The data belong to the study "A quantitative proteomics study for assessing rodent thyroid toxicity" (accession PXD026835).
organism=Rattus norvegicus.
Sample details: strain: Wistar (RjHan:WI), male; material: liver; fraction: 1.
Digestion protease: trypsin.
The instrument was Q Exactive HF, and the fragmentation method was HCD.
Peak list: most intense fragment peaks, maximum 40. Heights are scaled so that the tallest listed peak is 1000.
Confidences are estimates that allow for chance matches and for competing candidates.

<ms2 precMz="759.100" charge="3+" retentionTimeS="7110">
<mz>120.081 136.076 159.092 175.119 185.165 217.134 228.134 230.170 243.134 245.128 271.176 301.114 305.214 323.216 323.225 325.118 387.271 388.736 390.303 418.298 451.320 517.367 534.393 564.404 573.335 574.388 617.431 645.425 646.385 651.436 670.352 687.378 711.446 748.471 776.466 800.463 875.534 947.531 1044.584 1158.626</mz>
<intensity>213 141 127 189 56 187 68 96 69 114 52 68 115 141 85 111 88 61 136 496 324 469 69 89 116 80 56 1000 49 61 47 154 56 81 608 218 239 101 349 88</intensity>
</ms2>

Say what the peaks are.
120.08 immonium F | 175.12 y1 | 217.13 internal-PF-CO | 228.13 internal-VQ | 243.13 internal-IE | 245.13 internal-PF | 271.18 y2-NH3 | 301.11 internal-NGE | 305.21 intact tag | 387.27 y3 | 390.30 a1 | 418.30 b1 | 517.37 b2 | 573.34 y5 | 617.43 a3 | 645.43 b3 | 670.35 y6-NH3 | 687.38 y6 | 748.47 a4 | 776.47 b4 | 800.46 y7 | 875.53 b5 | 947.53 y8 | 1044.58 y9 | 1158.63 y10

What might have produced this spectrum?
[+304.2071]-LVQMVIENPFLNGEVIR (confident, 99%)

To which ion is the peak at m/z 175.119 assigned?
The identity of the m/z 175.119 peak is y1: the last residue (R), charge 1+.